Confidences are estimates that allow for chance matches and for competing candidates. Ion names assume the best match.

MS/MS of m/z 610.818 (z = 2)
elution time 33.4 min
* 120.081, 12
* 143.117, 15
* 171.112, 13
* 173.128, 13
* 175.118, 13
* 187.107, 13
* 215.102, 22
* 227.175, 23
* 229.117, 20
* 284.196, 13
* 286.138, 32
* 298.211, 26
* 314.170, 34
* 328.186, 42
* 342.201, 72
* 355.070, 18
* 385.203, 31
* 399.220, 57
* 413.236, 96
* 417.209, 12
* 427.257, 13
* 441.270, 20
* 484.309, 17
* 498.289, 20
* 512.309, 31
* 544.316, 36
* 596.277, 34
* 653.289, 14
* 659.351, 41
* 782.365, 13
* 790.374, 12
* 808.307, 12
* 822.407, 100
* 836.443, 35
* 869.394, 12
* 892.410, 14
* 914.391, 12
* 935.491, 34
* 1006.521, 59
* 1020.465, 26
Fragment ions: y1 = 175.12, y6 = 544.32, y7 = 659.35, y8 = 822.41, y9 = 935.49, y10 = 1006.52, b2 = 215.10, b3 = 286.14, b4 = 399.22, a2 = 187.11, int(VAL) = 284.20
Best match: DVALYDIAAGGR
Confidence: 99%
Modifications: none | Chemical formula: C53H85N15O18 | Protein match: Uncharacterized protein (PPAR00522_LOCUS86, A0A7S0Y943) | Location: 208-219

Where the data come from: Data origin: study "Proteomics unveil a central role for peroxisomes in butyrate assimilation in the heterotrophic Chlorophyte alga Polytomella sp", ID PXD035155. Sample origin: Polytomella sp. SAG 198.80. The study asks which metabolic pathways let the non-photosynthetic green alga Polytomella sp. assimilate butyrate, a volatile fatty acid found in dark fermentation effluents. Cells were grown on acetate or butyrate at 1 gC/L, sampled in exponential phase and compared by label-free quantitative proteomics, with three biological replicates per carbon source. Sample conditions: strain: SAG 198.80; material: cells; medium: HBP medium with butyrate (1 gC/L); time: exponential growth phase. Protein cleavage by trypsin. The experiment used Q Exactive HF as its mass spectrometer.